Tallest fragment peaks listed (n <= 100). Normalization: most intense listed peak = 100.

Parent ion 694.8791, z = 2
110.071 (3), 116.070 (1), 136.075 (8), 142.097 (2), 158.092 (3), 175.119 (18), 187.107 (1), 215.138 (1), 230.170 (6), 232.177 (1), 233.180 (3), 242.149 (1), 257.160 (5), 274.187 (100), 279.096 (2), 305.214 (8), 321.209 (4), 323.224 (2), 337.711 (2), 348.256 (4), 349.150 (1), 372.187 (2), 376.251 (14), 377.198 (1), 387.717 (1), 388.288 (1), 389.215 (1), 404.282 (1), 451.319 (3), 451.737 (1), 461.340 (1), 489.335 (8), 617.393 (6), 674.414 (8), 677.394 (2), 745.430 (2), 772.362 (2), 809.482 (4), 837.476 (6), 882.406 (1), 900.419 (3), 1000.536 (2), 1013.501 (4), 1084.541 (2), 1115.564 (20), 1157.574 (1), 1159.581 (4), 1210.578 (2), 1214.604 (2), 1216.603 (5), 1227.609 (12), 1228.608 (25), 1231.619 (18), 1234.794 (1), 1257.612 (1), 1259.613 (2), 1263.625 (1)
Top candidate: (tmtpro)-ALQGYYDVR
ID confidence: 99%
PTMs: a TMTpro tag on the N-terminus
Theoretical neutral mass: 1387.7421 Da
Precursor mass error: +1.1 ppm
Explained intensity: 66%
Protein match: Serine hydrolase-like protein (Serhl, Q9EPB5)
Observed mass: 1387.744 Da
Residues whose order the peaks leave open: none
Assigned peaks: 136.075 is immonium Y; 158.092 is y1-17; 175.119 is y1; 242.149 is internal LQ; 257.160 is y2-17; 274.187 is y2; 279.096 is internal YD; 305.214 is whole tag; 348.256 is a1; 349.150 is internal QGY; 372.187 is y3-17; 376.251 is b1; 389.215 is y3; 461.340 is a2; 489.335 is b2; 617.393 is b3; 674.414 is b4; 772.362 is y6; 809.482 is a5; 837.476 is b5; 882.406 is y7-18; 900.419 is y7; 1000.536 is b6; 1013.501 is y8; 1115.564 is b7

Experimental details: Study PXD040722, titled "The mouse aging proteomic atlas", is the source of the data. Taxon: Mus musculus. Sample conditions: strain: C57BL/6J; genotype: wild type; mixed in run: ages 6, 15, 24 and 30 months. Peptides were generated by digestion with trypsin. The measurements were made on Orbitrap Fusion Lumos.